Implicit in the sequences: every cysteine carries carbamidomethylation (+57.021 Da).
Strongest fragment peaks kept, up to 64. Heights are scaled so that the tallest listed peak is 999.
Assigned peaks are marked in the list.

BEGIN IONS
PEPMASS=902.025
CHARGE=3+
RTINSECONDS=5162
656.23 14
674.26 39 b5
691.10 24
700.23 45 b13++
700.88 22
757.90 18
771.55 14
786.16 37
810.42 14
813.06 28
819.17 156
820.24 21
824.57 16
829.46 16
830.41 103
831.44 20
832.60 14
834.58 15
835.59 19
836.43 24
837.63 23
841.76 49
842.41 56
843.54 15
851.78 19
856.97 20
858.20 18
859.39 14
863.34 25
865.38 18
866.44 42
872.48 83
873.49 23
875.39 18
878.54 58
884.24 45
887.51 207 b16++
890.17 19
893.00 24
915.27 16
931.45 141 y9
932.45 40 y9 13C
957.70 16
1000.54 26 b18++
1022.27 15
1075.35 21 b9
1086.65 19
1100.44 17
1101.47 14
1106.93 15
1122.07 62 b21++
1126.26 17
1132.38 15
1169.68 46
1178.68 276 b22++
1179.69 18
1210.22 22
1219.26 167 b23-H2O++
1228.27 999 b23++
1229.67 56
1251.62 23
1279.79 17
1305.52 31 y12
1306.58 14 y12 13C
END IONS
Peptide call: HCECSPGSCGPGLDCVPEGDALVCA
P(correct): 99%
Chemical formula: C106H166N32O41S5; Bonds covered: 8 of 24; Source protein: Uromodulin (UMOD, P07911); Protein's organism: Homo sapiens; Precursor neutral mass: 2703.053 Da; Residues the ladder does not order: H1-S5, P6-C9, G10-L13, D14-V16, P17-E18, G19-A21, C24-A25

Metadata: The sample analysed here came from Homo sapiens. Recorded for this sample: method: Orbitrap Fusion Lumos, chymotrypsin digest, CID. Protein cleavage by chymotrypsin. Fragmentation method: CID. Expect fragment mass errors of up to 0.5 m/z.